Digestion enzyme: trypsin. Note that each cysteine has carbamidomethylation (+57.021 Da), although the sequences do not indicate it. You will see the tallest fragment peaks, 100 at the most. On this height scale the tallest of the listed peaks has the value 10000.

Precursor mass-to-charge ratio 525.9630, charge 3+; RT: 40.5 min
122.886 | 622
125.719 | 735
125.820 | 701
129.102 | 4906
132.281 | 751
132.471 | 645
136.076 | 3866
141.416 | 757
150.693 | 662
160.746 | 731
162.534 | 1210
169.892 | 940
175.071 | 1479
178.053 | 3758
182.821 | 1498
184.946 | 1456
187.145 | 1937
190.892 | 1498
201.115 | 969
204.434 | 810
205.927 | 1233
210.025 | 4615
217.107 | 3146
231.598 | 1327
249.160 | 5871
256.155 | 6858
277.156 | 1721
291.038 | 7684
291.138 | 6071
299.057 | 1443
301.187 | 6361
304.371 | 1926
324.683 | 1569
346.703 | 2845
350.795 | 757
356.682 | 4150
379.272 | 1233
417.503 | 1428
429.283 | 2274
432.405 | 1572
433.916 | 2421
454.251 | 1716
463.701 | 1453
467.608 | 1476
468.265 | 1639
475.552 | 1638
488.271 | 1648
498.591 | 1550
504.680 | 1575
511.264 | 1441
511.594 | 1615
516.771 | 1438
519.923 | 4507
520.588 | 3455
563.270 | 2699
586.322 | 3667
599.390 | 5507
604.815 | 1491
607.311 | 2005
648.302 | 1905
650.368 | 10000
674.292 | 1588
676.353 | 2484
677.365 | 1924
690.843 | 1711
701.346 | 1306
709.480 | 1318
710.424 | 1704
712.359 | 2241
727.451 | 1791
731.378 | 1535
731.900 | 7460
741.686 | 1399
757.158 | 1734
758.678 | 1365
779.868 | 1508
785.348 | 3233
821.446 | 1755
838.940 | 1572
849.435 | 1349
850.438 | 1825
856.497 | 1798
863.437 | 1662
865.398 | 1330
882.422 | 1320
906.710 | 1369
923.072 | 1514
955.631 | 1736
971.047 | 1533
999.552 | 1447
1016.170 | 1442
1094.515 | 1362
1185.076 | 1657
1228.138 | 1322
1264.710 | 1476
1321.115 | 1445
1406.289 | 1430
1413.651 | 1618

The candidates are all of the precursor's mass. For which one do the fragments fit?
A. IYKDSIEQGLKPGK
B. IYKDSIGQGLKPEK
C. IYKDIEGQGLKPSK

(A)
In terms of matched b and y ions, the counts are 11 for A, 6 for B and 4 for C.

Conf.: 99%
What each peak is: 129.10 is y1-H2O, 136.08 is imm(Y), 249.16 is a2, 277.16 is b2, 301.19 is y3, 429.28 is y4, 433.92 is y12 3+, 488.27 is y13 3+, 586.32 is y11 2+, 599.39 is y6, 607.31 is b5, 650.37 is y12 2+, 710.42 is y7-NH3, 727.45 is y7, 731.90 is y13 2+, 821.45 is a7, 849.44 is b7, 856.50 is y8